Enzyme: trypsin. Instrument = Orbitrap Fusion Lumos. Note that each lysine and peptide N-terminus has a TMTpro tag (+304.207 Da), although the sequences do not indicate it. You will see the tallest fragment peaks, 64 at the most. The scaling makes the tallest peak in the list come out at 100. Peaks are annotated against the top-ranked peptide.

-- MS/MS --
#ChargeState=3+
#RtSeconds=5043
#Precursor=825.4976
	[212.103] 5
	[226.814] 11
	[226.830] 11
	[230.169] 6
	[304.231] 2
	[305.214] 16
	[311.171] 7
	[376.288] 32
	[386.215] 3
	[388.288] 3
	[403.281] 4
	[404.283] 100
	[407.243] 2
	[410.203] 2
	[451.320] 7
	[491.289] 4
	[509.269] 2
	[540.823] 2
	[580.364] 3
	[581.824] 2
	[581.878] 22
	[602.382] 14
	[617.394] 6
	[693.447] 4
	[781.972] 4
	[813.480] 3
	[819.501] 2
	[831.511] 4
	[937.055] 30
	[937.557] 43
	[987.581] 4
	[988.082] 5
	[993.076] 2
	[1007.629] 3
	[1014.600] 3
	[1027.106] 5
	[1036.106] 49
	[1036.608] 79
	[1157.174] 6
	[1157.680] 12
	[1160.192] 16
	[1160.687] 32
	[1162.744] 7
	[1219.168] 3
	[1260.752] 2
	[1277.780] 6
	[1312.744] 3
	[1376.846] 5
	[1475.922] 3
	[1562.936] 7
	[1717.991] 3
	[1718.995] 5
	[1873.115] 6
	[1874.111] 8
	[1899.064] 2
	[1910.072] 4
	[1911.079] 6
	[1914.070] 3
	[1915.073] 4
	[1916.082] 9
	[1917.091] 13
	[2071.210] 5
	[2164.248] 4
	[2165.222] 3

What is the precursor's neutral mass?
Take the m/z, subtract 1.00728, multiply what remains by 3, and you get 2473.471 Da.

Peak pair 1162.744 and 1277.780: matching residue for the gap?
The interval measures 115.036 and matches aspartate (D), residue mass 115.027.

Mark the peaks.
{"y1 +K": 451.320, "y2 +E": 580.364, "y3 +L": 693.447, "y7": 1162.744, "y7++": 581.878, "y8 +D": 1277.780, "y9 +V": 1376.846, "y10 +V": 1475.922, "y11 +S": 1562.936, "y11++": 781.972, "y12++ +V": 831.511, "y14 +PN": 1873.115, "y14++": 937.055, "y15++ +T": 987.581, "y16 +P": 2071.210, "y16++": 1036.106, "b1 +V": 404.283, "b3 +PT": 602.382, "b5 +PN": 813.480, "b10": 1312.744, "y8-NH3": 1260.752, "y16-H2O++": 1027.106, "a1": 376.288, "precursor-H2O+++": 819.501, "PN internal": 212.103, "PNV internal": 311.171, "PTPN internal": 410.203, "PTPNV internal": 509.269, "cleaved tag": 305.214, "y14++ isotope": 937.557, "y15++ isotope": 988.082, "y16++ isotope": 1036.608, "y14 isotope": 1874.111}

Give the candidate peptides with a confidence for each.
VPTPNVSVVDLTVRLEK
Certainty: firm